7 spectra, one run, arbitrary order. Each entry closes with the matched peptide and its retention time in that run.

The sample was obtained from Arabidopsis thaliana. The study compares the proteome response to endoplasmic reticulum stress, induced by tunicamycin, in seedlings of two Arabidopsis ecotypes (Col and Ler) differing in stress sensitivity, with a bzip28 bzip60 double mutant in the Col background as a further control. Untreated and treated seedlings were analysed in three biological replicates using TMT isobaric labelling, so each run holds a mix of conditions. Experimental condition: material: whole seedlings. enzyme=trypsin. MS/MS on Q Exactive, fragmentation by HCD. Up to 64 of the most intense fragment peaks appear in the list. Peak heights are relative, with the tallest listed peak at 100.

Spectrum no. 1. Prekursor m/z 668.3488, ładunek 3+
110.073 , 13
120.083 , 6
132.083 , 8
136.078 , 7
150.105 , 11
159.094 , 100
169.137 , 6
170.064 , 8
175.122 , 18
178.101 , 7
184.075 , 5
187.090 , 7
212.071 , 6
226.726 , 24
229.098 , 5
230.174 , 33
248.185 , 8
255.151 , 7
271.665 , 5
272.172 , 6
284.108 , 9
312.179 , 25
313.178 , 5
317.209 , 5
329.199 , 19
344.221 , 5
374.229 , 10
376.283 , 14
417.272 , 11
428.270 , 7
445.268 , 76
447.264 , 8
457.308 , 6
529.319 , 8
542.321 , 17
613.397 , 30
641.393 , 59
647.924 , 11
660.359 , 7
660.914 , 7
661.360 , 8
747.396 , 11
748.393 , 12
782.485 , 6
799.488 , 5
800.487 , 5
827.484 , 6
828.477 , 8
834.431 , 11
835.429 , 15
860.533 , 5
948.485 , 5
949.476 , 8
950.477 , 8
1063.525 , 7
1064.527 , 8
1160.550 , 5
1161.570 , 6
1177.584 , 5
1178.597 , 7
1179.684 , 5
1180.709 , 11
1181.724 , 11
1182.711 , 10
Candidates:
1. [+229.1629]-SGAPVWNNNSSMTVGPR (0.99)
Assignments:
  175.122 y(1)
  272.172 y(2)
  329.199 y(3)
  428.270 y(4)
  529.319 y(5)
  660.359 y(6)
  747.396 y(7)
  834.431 y(8)
  948.485 y(9)
  317.209 b(1)
  374.229 b(2)
  445.268 b(3)
  542.321 b(4)
  641.393 b(5)
  827.484 b(6)
  255.151 y(2)-NH3
  312.179 y(3)-NH3
  417.272 a(3)
  613.397 a(5)
  799.488 a(6)
  229.098 int NN
  159.094 immonium W
  230.174 tag ion
  313.178 y(3)-NH3 isotope
  800.487 a(6) isotope
RT (min): 20.6

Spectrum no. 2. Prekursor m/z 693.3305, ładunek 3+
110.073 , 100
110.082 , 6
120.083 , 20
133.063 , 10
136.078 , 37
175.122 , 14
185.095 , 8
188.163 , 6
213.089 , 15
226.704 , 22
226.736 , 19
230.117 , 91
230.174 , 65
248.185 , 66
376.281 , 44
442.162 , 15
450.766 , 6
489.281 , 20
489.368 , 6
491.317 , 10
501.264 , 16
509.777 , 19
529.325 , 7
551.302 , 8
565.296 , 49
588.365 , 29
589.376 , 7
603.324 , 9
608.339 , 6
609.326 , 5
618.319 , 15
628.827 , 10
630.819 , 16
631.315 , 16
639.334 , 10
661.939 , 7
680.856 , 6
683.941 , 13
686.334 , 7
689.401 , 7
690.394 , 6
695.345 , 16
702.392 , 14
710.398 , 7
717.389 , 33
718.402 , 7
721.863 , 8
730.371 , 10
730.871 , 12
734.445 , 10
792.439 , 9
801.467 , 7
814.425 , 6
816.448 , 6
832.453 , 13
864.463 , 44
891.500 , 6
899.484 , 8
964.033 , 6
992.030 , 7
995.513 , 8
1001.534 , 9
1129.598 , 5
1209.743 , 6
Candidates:
1. [+229.1629]-EAMGVFHQMQAAGC[+57.0215]TPN (0.99)
Assignments:
  133.063 y(1)
  230.117 y(2)
  618.319 b(4)
  717.389 b(5)
  864.463 b(6)
  1001.534 b(7)
  501.264 b(7)++
  1129.598 b(8)
  565.296 b(8)++
  630.819 b(9)++
  730.371 b(11)++
  213.089 y(2)-NH3
  686.334 b(10)-NH3++
  721.863 b(11)-NH3++
  689.401 a(5)
  110.073 immonium H
  120.083 immonium F
  230.174 tag ion
  631.315 b(9)++ isotope
  690.394 a(5) isotope
  718.402 b(5) isotope
  730.871 b(11)++ isotope
RT (min): 24.8

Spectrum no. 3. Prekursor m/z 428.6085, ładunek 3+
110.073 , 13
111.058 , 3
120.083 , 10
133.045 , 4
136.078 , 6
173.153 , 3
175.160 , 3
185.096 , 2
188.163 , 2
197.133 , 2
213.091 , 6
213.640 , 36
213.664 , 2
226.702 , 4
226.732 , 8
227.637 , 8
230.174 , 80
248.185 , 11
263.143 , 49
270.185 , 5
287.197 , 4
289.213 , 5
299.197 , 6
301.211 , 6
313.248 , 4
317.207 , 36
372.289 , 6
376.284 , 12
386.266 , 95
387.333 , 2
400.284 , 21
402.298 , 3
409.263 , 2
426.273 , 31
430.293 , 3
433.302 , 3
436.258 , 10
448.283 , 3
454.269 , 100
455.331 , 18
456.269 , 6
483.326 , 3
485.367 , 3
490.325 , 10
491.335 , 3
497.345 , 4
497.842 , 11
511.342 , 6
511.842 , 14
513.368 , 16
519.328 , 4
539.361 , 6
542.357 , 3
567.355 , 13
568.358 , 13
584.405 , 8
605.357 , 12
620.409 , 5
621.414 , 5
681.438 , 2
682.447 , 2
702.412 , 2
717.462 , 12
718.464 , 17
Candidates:
1. [+229.1629]-SHIPK[+229.1629]PF (0.85)
2. [+229.1629]-SHLQRGK[+229.1629] (0.10)
Assignments for the first candidate:
  263.143 y(2)
  620.409 y(3)
  717.462 y(4)
  317.207 b(1)
  454.269 b(2)
  227.637 b(2)++
  567.355 b(3)
  511.342 b(5)++
  436.258 b(2)-H2O
  289.213 a(1)
  426.273 a(2)
  539.361 a(3)
  110.073 immonium H
  120.083 immonium F
  230.174 tag ion
RT (min): 18.0

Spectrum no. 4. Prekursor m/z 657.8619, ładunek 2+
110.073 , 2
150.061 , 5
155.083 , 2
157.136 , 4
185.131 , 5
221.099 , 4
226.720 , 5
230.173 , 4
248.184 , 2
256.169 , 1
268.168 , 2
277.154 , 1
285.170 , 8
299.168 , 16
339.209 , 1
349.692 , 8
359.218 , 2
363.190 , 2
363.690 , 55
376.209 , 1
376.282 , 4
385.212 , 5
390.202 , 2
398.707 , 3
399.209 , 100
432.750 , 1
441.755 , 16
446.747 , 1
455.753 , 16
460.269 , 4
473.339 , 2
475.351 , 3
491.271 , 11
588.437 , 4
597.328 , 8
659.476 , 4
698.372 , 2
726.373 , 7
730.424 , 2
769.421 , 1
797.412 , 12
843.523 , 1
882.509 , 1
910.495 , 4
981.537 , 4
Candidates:
1. [+229.1629]-ETHEAIAIAM (0.99)
Assignments:
  150.061 y(1)
  221.099 y(2)
  359.218 b(1)
  460.269 b(2)
  597.328 b(3)
  726.373 b(4)
  797.412 b(5)
  399.209 b(5)++
  910.495 b(6)
  455.753 b(6)++
  981.537 b(7)
  491.271 b(7)++
  390.202 b(5)-H2O++
  446.747 b(6)-H2O++
  698.372 a(4)
  769.421 a(5)
  882.509 a(6)
  157.136 int AI-CO
  185.131 int AI
  256.169 int AIA
  385.212 int EAIA
  110.073 immonium H
  230.173 tag ion
RT (min): 22.6

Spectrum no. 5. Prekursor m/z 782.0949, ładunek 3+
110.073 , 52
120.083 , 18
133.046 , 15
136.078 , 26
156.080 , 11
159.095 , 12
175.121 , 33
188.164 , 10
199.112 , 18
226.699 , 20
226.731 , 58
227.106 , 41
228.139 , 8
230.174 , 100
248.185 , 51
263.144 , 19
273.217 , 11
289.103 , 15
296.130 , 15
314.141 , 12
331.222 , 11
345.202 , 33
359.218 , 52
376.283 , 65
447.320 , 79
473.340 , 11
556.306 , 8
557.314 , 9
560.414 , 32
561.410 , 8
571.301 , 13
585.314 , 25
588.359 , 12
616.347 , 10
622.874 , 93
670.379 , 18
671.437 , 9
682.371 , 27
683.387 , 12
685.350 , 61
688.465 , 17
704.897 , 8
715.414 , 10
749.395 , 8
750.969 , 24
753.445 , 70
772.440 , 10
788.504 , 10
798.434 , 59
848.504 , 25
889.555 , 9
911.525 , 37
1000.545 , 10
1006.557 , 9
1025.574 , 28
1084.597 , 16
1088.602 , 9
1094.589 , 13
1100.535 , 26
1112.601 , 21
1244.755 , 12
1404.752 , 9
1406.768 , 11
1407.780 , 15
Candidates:
1. [+229.1629]-YYEILNSPESAC[+57.0215]QLAK[+229.1629] (0.99)
Assignments:
  376.283 y(1)
  447.320 y(2)
  560.414 y(3)
  688.465 y(4)
  848.504 y(5)
  1006.557 y(7)
  556.306 b(2)
  685.350 b(3)
  798.434 b(4)
  911.525 b(5)
  1025.574 b(6)
  1112.601 b(7)
  671.437 y(4)-NH3
  1094.589 b(7)-H2O
  1084.597 a(7)
  296.130 int SPE-H2O
  314.141 int SPE
  133.046 immonium C(cam)
  136.078 immonium Y
  230.174 tag ion
  561.410 y(3) isotope
RT (min): 33.3

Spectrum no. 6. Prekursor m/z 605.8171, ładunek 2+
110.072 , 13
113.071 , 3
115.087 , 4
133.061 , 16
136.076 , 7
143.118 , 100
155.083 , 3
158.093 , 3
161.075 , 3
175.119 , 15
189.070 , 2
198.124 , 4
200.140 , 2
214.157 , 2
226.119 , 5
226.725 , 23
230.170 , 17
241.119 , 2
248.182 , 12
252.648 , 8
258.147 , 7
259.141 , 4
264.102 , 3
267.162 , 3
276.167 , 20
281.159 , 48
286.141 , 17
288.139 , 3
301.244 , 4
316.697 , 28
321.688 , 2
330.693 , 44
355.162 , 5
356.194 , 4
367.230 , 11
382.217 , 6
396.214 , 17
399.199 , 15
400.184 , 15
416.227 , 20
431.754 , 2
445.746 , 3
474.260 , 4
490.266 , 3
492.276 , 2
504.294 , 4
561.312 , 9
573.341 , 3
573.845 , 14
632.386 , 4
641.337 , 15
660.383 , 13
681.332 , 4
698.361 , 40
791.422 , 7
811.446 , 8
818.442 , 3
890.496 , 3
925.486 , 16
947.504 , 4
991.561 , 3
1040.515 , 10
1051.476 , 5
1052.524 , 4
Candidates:
1. [+229.1629]-HHGVMVGMN (0.99)
Assignments:
  133.061 y(1)
  264.102 y(2)
  367.230 b(1)
  504.294 b(2)
  561.312 b(3)
  660.383 b(4)
  330.693 b(4)++
  791.422 b(5)
  396.214 b(5)++
  890.496 b(6)
  445.746 b(6)++
  947.504 b(7)
  474.260 b(7)++
  321.688 b(4)-H2O++
  632.386 a(4)
  288.139 int GVM
  110.072 immonium H
  230.170 tag ion
RT (min): 8.0

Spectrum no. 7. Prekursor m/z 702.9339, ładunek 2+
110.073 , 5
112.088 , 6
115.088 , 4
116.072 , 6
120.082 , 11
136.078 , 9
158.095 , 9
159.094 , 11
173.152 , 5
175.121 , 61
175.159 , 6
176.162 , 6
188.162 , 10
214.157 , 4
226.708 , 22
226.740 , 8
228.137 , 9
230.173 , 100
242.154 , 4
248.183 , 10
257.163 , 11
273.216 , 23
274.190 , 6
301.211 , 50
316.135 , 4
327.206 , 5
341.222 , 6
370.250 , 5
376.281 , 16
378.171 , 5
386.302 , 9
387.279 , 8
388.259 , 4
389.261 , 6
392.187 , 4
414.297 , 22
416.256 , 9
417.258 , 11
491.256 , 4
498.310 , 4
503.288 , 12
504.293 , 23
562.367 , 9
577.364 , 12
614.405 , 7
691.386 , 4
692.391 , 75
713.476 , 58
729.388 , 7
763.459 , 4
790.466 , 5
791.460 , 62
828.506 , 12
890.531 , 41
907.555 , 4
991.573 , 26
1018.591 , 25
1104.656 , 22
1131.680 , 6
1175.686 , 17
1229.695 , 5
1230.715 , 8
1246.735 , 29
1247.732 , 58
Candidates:
1. [+229.1629]-AIYDVVQLVR (0.99)
Assignments:
  175.121 y(1)
  274.190 y(2)
  387.279 y(3)
  614.405 y(5)
  713.476 y(6)
  828.506 y(7)
  991.573 y(8)
  1104.656 y(9)
  301.211 b(1)
  414.297 b(2)
  577.364 b(3)
  692.391 b(4)
  791.460 b(5)
  890.531 b(6)
  1018.591 b(7)
  1131.680 b(8)
  158.095 y(1)-NH3
  257.163 y(2)-NH3
  370.250 y(3)-NH3
  498.310 y(4)-NH3
  273.216 a(1)
  386.302 a(2)
  763.459 a(5)
  214.157 int QL-CO
  228.137 int VQ
  242.154 int QL
  327.206 int VVQ
  341.222 int VQL
  378.171 int YDV
  392.187 int IYD
  491.256 int IYDV
  112.088 immonium R-NH3
  136.078 immonium Y
  230.173 tag ion
RT (min): 39.5